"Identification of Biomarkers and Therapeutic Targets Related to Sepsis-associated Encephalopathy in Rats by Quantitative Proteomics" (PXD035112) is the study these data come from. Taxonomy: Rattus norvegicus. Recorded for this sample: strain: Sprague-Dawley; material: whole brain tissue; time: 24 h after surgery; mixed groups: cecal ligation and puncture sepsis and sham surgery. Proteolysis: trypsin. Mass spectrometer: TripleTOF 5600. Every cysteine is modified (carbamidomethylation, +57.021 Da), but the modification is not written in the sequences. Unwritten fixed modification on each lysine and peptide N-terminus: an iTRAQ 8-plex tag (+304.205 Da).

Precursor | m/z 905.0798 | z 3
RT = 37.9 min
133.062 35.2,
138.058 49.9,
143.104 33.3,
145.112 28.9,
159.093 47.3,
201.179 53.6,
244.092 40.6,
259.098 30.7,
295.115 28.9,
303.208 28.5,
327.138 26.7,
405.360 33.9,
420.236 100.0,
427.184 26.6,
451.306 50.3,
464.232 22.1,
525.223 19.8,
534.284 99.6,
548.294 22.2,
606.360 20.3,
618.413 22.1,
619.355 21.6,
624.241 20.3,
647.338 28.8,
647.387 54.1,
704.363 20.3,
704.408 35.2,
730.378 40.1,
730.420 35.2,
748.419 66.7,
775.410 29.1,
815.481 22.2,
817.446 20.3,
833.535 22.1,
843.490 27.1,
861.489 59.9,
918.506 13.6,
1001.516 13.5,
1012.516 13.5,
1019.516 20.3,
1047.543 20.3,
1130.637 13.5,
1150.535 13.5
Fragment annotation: 133.062 [y1], 159.093 [imm. W], 244.092 [y2-H2O], 420.236 [b1], 534.284 [b2], 748.419 [b4], 843.490 [b5-H2O], 861.489 [b5], 1130.637 [b7-H2O]
Assignment: DNLTLWTSDTQGDEAEAGEGGEN
Confidence: 60%
Observed mass: 2712.218 Da